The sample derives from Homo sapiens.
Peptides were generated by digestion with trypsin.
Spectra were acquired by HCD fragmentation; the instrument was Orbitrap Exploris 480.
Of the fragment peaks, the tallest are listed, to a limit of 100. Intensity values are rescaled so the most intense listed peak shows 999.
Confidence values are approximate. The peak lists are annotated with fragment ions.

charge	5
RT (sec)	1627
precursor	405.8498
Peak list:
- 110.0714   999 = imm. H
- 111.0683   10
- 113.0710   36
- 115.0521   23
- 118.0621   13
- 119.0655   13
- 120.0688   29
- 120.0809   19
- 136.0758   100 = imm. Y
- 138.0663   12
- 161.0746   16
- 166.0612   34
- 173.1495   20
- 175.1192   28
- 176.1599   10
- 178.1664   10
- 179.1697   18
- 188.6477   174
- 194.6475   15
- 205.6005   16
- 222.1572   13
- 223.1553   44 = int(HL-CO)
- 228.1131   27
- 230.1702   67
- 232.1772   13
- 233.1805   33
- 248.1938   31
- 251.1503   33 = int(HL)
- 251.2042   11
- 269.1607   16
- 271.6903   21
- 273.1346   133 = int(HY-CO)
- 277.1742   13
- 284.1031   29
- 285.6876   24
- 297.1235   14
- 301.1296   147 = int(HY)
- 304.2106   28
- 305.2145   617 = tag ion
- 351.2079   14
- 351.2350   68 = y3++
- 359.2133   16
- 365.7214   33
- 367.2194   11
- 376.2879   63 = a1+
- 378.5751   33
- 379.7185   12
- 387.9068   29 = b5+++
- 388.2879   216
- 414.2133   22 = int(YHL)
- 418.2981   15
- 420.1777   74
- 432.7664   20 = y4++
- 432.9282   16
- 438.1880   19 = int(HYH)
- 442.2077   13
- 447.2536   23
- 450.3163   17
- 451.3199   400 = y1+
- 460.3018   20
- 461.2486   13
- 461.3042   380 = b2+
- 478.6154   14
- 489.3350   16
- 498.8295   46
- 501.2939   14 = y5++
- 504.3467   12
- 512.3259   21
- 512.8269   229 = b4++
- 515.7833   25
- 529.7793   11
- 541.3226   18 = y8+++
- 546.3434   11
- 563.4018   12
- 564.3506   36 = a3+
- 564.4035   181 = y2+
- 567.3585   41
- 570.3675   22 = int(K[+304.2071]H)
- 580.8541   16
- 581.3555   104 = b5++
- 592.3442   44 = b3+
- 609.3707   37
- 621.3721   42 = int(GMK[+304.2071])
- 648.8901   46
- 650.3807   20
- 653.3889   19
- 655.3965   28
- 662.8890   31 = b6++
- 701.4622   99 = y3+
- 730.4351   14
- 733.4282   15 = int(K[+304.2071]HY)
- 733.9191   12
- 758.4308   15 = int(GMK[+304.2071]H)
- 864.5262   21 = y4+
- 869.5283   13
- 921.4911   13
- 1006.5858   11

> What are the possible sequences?
[+304.2071]-VGMK[+304.2071]HYHLK[+304.2071] [firm]

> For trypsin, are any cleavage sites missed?
Missed after K4; count 1.

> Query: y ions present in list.
y1, y2, y3, y4, y5 and y8.

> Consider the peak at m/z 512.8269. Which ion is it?
m/z: 512.8269 | Ion: b4++ | Description: the first 4 residues (VGMK), charge 2+

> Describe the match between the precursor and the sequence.
Calculation gives m/z 405.8508, hence an error of -2.4 ppm.